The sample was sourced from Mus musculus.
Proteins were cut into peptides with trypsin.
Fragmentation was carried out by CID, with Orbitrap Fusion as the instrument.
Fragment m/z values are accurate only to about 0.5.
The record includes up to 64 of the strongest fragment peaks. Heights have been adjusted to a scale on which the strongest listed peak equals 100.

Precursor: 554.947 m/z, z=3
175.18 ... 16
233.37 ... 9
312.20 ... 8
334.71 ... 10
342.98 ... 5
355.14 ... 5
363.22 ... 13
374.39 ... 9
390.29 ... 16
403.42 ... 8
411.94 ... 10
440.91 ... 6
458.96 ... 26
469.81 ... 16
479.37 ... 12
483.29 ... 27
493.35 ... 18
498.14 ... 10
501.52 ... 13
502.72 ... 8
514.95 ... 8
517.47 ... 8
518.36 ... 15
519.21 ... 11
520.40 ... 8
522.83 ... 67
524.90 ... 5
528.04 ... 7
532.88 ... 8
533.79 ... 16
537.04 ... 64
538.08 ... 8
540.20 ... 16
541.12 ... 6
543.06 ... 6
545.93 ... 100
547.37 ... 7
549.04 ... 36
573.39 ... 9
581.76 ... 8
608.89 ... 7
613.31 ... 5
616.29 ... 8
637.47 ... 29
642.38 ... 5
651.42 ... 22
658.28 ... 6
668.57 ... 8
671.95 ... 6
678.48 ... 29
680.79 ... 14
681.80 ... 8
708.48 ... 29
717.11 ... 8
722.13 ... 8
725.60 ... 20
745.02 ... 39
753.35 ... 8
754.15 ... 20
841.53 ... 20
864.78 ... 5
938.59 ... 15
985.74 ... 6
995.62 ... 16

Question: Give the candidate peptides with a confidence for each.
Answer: [+229.1629]-RGGPAGPYC[+57.0215]QSQR [almost certain, 99%]

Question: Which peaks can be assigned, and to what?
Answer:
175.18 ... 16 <y1>
233.37 ... 9 <unknown>
312.20 ... 8 <unknown>
334.71 ... 10 <unknown>
342.98 ... 5 <unknown>
355.14 ... 5 <unknown>
363.22 ... 13 <b6^2>
374.39 ... 9 <unknown>
390.29 ... 16 <y3>
403.42 ... 8 <unknown>
411.94 ... 10 <b7^2>
440.91 ... 6 <unknown>
458.96 ... 26 <unknown>
469.81 ... 16 <y7^2>
479.37 ... 12 <unknown>
483.29 ... 27 <unknown>
493.35 ... 18 <b8^2>
498.14 ... 10 <unknown>
501.52 ... 13 <unknown>
502.72 ... 8 <unknown>
514.95 ... 8 <unknown>
517.47 ... 8 <unknown>
518.36 ... 15 <y4>
519.21 ... 11 <unknown>
520.40 ... 8 <unknown>
522.83 ... 67 <unknown>
524.90 ... 5 <y9-H2O^2>
528.04 ... 7 <unknown>
532.88 ... 8 <unknown>
533.79 ... 16 <y9^2>
537.04 ... 64 <unknown>
538.08 ... 8 <unknown>
540.20 ... 16 <unknown>
541.12 ... 6 <unknown>
543.06 ... 6 <unknown>
545.93 ... 100 <unknown>
547.37 ... 7 <unknown>
549.04 ... 36 <p-H2O^3>
573.39 ... 9 <b9^2 or y10-H2O^2>
581.76 ... 8 <unknown>
608.89 ... 7 <unknown>
613.31 ... 5 <unknown>
616.29 ... 8 <unknown>
637.47 ... 29 <b10^2>
642.38 ... 5 <unknown>
651.42 ... 22 <unknown>
658.28 ... 6 <unknown>
668.57 ... 8 <b5>
671.95 ... 6 <b11-H2O^2>
678.48 ... 29 <y5>
680.79 ... 14 <unknown>
681.80 ... 8 <unknown>
708.48 ... 29 <unknown>
717.11 ... 8 <unknown>
722.13 ... 8 <unknown>
725.60 ... 20 <b6>
745.02 ... 39 <b12^2>
753.35 ... 8 <unknown>
754.15 ... 20 <unknown>
841.53 ... 20 <y6>
864.78 ... 5 <unknown>
938.59 ... 15 <y7>
985.74 ... 6 <b8>
995.62 ... 16 <y8>

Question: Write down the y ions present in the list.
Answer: y1, y3, y4, y5, y6, y7, y8 and y9.

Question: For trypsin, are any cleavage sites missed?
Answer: 1 missed: after R1.

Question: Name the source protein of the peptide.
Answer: Nondiscriminating glutamyl-tRNA synthetase EARS2, mitochondrial (Ears2, Q9CXJ1), residues 108 to 120.